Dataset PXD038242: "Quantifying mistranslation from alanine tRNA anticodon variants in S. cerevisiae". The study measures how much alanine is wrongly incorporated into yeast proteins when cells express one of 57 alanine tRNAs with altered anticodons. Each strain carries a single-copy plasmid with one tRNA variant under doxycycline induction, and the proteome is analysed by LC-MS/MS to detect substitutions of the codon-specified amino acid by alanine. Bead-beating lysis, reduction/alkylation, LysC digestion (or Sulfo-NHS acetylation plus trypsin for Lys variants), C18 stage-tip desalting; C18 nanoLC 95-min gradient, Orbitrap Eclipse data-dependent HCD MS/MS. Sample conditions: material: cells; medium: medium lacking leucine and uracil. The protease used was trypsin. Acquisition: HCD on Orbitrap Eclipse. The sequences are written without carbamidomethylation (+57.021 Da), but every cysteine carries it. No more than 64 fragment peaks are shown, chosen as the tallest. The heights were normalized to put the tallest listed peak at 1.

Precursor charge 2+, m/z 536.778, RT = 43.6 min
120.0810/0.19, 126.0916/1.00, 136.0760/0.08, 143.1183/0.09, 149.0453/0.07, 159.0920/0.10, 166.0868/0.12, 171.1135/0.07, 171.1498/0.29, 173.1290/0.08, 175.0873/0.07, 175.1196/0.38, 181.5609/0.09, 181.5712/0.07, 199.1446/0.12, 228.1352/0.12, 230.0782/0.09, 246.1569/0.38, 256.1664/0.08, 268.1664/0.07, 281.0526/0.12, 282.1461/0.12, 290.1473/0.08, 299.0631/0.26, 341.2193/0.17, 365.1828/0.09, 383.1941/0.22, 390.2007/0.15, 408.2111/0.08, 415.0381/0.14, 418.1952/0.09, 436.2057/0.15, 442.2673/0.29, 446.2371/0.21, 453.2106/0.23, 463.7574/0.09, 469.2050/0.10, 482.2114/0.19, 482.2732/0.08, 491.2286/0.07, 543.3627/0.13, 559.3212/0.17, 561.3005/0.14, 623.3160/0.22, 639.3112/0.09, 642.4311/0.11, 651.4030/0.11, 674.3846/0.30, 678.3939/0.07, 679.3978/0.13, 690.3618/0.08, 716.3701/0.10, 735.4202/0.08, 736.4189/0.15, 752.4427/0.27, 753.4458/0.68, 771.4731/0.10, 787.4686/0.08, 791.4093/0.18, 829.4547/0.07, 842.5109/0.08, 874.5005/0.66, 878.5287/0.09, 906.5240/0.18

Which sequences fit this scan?
1. (-17.03)-QK(+42.01)TMIAEAR - 99%

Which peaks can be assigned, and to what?
175.12 is y(1); 246.16 is y(2); 446.24 is y(4); 559.32 is y(5); 690.36 is y(6); 791.41 is y(7); 282.15 is b(2); 383.19 is b(3); 365.18 is b(3)-H2O; 126.09 is immonium K(ac)-NH3; 143.12 is immonium K(ac)

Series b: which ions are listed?
b2 and b3.

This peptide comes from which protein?
Nucleolar GTP-binding protein 1 (NOG1, Q02892), residues 500 to 508.